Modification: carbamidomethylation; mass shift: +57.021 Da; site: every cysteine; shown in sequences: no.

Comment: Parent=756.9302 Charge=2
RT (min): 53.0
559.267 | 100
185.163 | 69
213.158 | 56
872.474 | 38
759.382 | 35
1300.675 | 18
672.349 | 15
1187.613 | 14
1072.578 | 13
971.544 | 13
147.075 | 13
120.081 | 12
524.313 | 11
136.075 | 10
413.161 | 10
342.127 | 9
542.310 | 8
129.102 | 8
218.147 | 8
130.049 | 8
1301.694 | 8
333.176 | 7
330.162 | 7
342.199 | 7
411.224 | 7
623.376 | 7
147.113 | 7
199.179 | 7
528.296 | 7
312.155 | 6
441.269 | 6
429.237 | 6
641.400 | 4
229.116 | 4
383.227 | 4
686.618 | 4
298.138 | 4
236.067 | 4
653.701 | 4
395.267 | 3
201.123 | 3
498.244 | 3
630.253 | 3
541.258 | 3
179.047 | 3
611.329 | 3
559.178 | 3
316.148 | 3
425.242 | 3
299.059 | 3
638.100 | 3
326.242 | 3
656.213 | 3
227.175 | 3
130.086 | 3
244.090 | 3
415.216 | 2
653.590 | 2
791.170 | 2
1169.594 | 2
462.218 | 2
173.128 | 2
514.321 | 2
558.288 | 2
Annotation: y1 (147.113); y2 (218.147); y3 (333.176); y4 (462.218); y5 (559.267); y6 (672.349); y7 (759.382); y8 (872.474); y9 (971.544); y10 (1072.578); y11 (1187.613); y12 (1300.675); b2 (213.158); b3 (326.242); b4 (441.269); b5 (542.310); y1-H2O (129.102); y1-NH3 (130.086); y2-NH3 (201.123); y3-NH3 (316.148); y5-H2O (541.258); y11-H2O (1169.594); b5-H2O (524.313); b6-H2O (623.376); a2 (185.163); a5 (514.321); int IL-CO (199.179); int IL (227.175); int LD (229.116); int LDT-H2O (312.155); int LDT (330.162); int PED (342.127); int ILD (342.199); int PEDA (413.161)
Peptide candidates:
1) VILDTVLSIPEDAK	confident, 99%
Chemical formula: C68H117N15O23
Precursor error: +0.8 ppm
Share of listed intensity explained: 79%
Bonds covered: 12 of 13
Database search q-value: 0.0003
From protein: Riboflavin biosynthesis protein RibD (ribD, P17618)
Residues: 217-230
Stretches of unproven order: V1-I2

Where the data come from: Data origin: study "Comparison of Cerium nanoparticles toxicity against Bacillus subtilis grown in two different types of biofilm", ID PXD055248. Material from Bacillus subtilis was analysed. The sample: strain: NCIB3610. The digest was prepared with trypsin. MS used: Q Exactive.